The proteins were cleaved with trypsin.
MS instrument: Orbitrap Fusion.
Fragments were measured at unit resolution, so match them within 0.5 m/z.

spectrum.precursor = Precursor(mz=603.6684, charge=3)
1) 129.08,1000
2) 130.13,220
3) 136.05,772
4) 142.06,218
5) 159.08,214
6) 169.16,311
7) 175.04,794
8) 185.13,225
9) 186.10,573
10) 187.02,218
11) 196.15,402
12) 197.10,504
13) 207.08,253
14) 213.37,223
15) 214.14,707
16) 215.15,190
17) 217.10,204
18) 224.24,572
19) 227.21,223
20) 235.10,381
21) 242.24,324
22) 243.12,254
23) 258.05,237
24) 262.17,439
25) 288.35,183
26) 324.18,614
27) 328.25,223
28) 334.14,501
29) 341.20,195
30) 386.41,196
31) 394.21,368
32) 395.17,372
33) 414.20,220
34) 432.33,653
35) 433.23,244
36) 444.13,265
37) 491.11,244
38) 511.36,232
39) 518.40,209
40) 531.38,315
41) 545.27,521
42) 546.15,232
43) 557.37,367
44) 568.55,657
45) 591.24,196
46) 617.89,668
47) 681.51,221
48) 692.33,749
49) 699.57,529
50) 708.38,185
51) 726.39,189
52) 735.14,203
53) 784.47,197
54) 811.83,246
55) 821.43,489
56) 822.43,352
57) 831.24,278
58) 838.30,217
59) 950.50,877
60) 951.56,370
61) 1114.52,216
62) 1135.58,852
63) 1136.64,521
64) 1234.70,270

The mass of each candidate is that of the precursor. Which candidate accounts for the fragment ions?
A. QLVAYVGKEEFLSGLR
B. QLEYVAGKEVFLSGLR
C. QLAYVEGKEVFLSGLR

Option A: QLVAYVGKEEFLSGLR. Looking at matched b and y ions, we get 17 for A, 8 for B and 10 for C.

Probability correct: 0.99
Peak identities: 136.05 imm Y | 175.04 y1 | 214.14 a2 | 242.24 b2 | 288.35 b5^2+ or y2 | 324.18 b3-NH3 | 328.25 y3-NH3 | 341.20 b3 | 394.21 b4-H2O | 395.17 b4-NH3 | 414.20 y4-H2O | 432.33 y4 | 433.23 y4 iso1 | 545.27 y5 | 546.15 y5 iso1 | 568.55 y10^2+ | 617.89 y11^2+ | 692.33 y6 | 699.57 y12^2+ | 735.14 y13^2+ | 784.47 y14^2+ | 821.43 y7 | 950.50 y8 | 951.56 y8 iso1 | 1135.58 y10 | 1136.64 y10 iso1 | 1234.70 y11